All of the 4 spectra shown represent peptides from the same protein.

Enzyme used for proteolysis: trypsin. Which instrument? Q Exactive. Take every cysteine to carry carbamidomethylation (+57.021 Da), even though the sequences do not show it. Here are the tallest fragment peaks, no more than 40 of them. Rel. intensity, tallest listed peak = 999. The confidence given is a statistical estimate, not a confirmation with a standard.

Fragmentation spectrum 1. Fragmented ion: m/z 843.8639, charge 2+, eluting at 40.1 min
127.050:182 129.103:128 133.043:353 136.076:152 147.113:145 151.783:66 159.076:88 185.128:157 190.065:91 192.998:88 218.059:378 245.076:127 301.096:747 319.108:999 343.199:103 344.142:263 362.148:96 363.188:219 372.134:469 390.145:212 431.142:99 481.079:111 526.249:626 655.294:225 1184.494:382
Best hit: CGTALADDEVEYTDK (0.99)
Fragment matches:
y(1)-H2O	129.103
a(1)	133.043
Imm-Y	136.076
y(1)	147.113
internal GT	159.076
internal AL	185.128
a(2)	190.065
b(2)	218.059
internal DE	245.076
b(3)-H2O	301.096
b(3)	319.108
internal GTAL	343.199
a(4)	362.148
y(3)	363.188
b(4)-H2O	372.134
b(4)	390.145
internal ADDE	431.142
y(4)	526.249
y(5)	655.294
y(10)	1184.494

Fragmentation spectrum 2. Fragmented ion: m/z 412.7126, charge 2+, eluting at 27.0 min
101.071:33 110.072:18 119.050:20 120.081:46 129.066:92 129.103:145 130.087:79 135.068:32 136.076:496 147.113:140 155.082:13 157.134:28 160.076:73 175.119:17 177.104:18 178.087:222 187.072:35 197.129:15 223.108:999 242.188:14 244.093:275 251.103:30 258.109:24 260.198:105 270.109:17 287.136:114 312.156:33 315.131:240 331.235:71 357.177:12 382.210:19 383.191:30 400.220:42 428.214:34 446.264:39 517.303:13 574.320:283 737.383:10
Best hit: SYGADALK (0.99)
Fragment matches:
internal GA-CO	101.071
internal GA	129.066
y(1)-H2O	129.103
y(1)-NH3	130.087
Imm-Y	136.076
y(1)	147.113
internal AD	187.072
a(2)	223.108
y(2)-H2O	242.188
internal GAD	244.093
b(2)	251.103
internal ADA	258.109
y(2)	260.198
internal GADA	315.131
y(3)	331.235
y(4)	446.264
y(5)	517.303
y(6)	574.320
y(7)	737.383

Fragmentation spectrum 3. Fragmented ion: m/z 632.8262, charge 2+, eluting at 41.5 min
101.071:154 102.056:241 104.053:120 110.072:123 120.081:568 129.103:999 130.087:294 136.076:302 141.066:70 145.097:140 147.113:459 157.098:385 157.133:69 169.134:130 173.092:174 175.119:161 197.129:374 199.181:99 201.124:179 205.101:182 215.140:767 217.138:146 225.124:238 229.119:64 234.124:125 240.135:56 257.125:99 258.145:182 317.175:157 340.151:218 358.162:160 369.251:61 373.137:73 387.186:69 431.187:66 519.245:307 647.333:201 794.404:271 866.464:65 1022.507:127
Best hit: ELDLFKNEEK (0.99)
Fragment matches:
a(1)	102.056
Imm-F	120.081
y(1)-H2O	129.103
y(1)-NH3	130.087
y(1)	147.113
internal LD-CO	201.124
a(2)	215.140
b(2)-H2O	225.124
internal LD	229.119
y(2)-H2O	258.145
b(3)-H2O	340.151
b(3)	358.162
internal NEE	373.137
y(3)-H2O	387.186
y(4)	519.245
y(5)	647.333
y(6)	794.404
y(8)	1022.507

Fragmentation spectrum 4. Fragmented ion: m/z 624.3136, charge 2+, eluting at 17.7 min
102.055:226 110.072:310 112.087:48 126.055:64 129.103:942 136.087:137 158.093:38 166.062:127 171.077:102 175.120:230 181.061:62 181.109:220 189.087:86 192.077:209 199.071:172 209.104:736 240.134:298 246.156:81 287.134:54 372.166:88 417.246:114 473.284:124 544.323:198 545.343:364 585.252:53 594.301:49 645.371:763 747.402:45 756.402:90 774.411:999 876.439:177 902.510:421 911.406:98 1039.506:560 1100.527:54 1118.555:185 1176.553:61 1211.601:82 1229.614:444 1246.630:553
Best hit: ESEKETANLAR (0.90)
Fragment matches:
a(1)	102.055
Imm-R-NH3	112.087
y(1)-NH3	158.093
y(1)	175.120
a(2)	189.087
b(2)-H2O	199.071
y(2)	246.156
internal TAN	287.134
y(4)	473.284
y(5)	544.323
b(5)-H2O	585.252
y(6)	645.371
y(7)-H2O	756.402
y(7)	774.411
y(8)	902.510

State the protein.
Valine--tRNA ligase (valS, A0A0B7H1N8, Treponema phagedenis).

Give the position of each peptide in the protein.
CGTALADDEVEYTDK (188-202), ELDLFKNEEK (342-351), SYGADALK (555-562), ESEKETANLAR (846-856).

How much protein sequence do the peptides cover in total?
A total of 44 of 900 residues (5%).